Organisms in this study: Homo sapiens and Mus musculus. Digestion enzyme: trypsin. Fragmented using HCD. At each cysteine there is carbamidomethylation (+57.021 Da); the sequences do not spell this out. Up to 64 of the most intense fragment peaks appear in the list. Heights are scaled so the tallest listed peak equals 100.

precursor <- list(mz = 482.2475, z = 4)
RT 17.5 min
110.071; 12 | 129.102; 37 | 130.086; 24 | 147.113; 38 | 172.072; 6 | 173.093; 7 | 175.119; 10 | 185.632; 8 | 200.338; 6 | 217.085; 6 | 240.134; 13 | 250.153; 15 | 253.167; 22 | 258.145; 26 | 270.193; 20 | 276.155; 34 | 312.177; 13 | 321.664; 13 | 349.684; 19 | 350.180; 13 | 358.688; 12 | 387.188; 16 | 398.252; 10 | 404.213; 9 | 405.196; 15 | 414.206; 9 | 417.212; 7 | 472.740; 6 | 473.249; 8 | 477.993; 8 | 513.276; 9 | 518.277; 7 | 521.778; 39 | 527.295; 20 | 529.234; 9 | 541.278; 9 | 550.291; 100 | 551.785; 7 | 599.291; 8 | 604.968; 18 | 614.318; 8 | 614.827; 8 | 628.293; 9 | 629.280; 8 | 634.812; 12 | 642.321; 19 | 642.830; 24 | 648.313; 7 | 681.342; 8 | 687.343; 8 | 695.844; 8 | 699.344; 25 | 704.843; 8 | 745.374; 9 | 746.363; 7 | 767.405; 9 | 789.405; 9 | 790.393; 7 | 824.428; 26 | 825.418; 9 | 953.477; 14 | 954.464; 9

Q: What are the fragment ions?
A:
147.113,y1 +K
276.155,y2 +E
405.196,y3 +E
518.277,y4 +I
789.405,y7 +PSS
473.249,y8 2+ +R
521.778,y9 2+ +P
550.291,y10 2+ +G
614.318,y11 2+ +Q
642.830,y12 2+ +G
604.968,y16 3+
270.193,b2 +IR
398.252,b3 +Q
527.295,b4 +E
642.321,b5 +D
321.664,b5 2+
699.344,b6 +G
350.180,b6 2+
414.206,b7 2+ +Q
704.843,b13 2+
129.102,y1-H2O
130.086,y1-NH3
258.145,y2-H2O
387.188,y3-H2O
513.276,y9-NH3 2+
541.278,y10-H2O 2+
253.167,b2-NH3
681.342,b6-H2O
695.844,b13-H2O 2+
477.993,precursor-NH3 4+
529.234,int. RQED

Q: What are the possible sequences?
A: IRQEDGQGPRPSSIEEK (confidence 0.99)

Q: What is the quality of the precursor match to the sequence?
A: Computed m/z 482.2473, giving +0.3 ppm error.